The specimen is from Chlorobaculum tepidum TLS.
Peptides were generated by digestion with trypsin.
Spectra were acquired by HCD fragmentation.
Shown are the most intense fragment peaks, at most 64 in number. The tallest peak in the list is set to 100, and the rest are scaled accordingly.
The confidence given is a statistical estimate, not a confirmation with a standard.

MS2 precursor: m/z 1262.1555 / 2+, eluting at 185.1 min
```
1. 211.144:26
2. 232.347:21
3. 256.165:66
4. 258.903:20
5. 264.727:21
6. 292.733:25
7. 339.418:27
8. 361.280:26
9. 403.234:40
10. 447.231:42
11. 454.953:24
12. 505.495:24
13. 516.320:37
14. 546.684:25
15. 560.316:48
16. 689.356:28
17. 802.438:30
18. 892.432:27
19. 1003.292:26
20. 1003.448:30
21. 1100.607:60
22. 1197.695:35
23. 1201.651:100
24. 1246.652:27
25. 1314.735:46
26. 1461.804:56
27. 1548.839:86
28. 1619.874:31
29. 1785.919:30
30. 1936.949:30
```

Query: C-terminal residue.
R = arginine.

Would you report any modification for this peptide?
No modification to report.

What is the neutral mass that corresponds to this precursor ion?
Taking the proton mass 1.00728 off the m/z and then multiplying by 2 gives 2522.296 Da.

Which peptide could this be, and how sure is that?
AALFLASDDASFITGQILEISGGAR, very strong, 99%

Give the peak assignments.
447.231 [y5], 560.316 [y6 +I], 689.356 [y7 +E], 802.438 [y8 +L], 1100.607 [y11 +GQI], 1201.651 [y12 +T], 1314.735 [y13 +I], 1461.804 [y14 +F], 1548.839 [y15 +S], 1619.874 [y16 +A], 1936.949 [y19 +SDD], 256.165 [b3 +AAL], 403.234 [b4 +F], 516.320 [b5 +L]

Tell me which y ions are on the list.
y5, y6, y7, y8, y11, y12, y13, y14, y15, y16 and y19.

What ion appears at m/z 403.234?
The peak at m/z 403.234 belongs to b4, i.e. the first 4 residues (AALF), charge 1+.

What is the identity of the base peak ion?
It is y12 at m/z 1201.651: the last 12 residues (TGQILEISGGAR), charge 1+.